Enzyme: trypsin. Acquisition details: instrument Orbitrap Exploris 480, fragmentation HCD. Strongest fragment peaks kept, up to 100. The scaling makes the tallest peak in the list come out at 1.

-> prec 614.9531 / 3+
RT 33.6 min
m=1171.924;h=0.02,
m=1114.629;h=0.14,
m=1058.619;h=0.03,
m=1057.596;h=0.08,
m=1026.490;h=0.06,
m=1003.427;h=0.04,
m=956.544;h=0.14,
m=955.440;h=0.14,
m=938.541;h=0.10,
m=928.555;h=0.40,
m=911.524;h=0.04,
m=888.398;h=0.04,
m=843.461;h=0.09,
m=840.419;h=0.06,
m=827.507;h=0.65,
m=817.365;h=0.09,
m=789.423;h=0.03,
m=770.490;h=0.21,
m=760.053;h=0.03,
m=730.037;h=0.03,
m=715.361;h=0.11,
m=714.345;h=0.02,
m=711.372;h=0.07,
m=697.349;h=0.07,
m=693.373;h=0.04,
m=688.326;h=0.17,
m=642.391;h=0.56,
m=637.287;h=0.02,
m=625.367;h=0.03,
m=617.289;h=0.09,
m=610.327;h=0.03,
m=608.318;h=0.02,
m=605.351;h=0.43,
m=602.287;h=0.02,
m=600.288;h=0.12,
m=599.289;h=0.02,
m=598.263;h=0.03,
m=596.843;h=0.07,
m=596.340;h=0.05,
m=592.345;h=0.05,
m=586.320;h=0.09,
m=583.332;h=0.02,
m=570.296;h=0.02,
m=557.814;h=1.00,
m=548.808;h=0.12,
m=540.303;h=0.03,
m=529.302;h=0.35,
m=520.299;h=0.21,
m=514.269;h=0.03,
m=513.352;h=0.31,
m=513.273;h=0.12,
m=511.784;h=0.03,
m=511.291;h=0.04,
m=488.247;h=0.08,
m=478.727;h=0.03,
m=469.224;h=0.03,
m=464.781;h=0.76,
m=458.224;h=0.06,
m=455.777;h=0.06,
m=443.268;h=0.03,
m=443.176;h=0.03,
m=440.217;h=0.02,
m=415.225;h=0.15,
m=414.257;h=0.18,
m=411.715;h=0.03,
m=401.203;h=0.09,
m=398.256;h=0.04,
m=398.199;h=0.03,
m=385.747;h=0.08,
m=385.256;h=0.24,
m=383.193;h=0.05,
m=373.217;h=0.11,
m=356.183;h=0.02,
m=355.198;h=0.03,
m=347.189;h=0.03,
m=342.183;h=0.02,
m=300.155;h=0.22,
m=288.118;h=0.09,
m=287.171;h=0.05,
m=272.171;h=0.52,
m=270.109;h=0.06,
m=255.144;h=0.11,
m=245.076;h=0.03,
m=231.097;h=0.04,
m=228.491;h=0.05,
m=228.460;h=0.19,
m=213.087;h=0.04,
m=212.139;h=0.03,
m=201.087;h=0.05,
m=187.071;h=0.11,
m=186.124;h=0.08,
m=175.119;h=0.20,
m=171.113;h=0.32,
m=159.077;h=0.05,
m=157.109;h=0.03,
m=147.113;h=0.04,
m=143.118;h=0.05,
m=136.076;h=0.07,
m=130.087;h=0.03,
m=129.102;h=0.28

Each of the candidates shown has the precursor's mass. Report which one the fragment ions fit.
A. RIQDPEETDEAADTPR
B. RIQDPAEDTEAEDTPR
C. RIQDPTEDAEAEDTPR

C fits best. Count the b and y ions that match: 7 for A, 11 for B and 16 for C.

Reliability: very high
Fragment ions:
  175.119 y1
  272.171 y2
  373.217 y3
  488.247 y4
  617.289 y5
  688.326 y6
  817.365 y7
  888.398 y8
  1003.427 y9
  398.256 b3
  513.273 b4
  610.327 b5
  711.372 b6
  840.419 b7
  955.440 b8
  1026.490 b9
  157.109 y1-H2O
  255.144 y2-NH3
  599.289 y5-H2O
  693.373 b6-H2O
  347.189 b6-H2O 2+
  411.715 b7-H2O 2+
  469.224 b8-H2O 2+